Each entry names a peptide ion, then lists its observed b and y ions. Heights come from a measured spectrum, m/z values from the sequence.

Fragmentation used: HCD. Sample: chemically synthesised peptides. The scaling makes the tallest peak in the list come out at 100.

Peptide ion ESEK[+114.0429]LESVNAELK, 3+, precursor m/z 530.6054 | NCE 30
147.113[15] = y1+
217.082[9] = b2+
260.197[25] = y2+
337.198[3] = y6++
389.239[9] = y3+
459.214[4] = b7++
460.277[22] = y4+
508.748[5] = b8++
574.320[100] = y5+
622.846[7] = y10++
673.388[30] = y6+
701.346[6] = b5+
760.420[88] = y7+
889.463[33] = y8+
917.421[5] = b7+
1002.547[6] = y9+
1016.490[4] = b8+

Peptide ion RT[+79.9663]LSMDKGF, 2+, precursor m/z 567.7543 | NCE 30
166.086[33] = y1+
223.108[52] = y2+
338.122[26] = b2+
351.203[34] = y3+
451.206[5] = b3+
456.704[8] = b7++
466.230[12] = y4+
485.215[47] = b8++
538.238[14] = b4+
597.270[5] = y5+
669.279[28] = b5+
684.302[10] = y6+
784.306[100] = b6+
797.386[13] = y7+
912.401[22] = b7+

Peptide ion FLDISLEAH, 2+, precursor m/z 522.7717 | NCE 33
156.077[56] = y1+
227.114[45] = y2+
261.160[39] = b2+
356.156[21] = y3+
376.187[44] = b3+
469.241[12] = y4+
556.273[52] = y5+
669.357[28] = y6+
784.384[100] = y7+
897.468[16] = y8+

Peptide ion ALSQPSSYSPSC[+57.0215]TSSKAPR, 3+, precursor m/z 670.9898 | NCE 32
175.119[3] = y1+
185.128[25] = b2+
272.172[8] = y2+
343.209[6] = y3+
453.727[2] = y8++
471.304[2] = y4+
497.243[2] = y9++
545.769[28] = y10++
558.336[2] = y5+
589.285[22] = y11++
645.368[6] = y6+
670.817[16] = y12++
671.336[27] = b7+
714.333[14] = y13++
746.416[7] = y7+
757.849[16] = y14++
806.375[100] = y15++
906.446[6] = y8+
913.921[5] = y17++
993.478[5] = y9+
1090.531[49] = y10+
1177.563[22] = y11+
1340.626[7] = y12+
1427.658[5] = y13+
1611.743[2] = y15+

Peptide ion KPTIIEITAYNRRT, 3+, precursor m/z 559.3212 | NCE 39
120.066[2] = y1+
226.155[28] = b2+
276.167[7] = y2+
327.203[7] = b3+
355.191[2] = y5++
390.709[3] = y6++
432.268[2] = y3+
440.287[2] = b4+
441.233[7] = y7++
497.775[27] = y8++
546.311[2] = y4+
562.296[24] = y9++
618.838[54] = y10++
675.380[80] = y11++
682.413[3] = b6+
709.374[3] = y5+
725.904[89] = y12++
774.431[100] = y13++
780.411[5] = y6+
881.459[6] = y7+
994.543[4] = y8+
1123.585[5] = y9+
1236.670[3] = y10+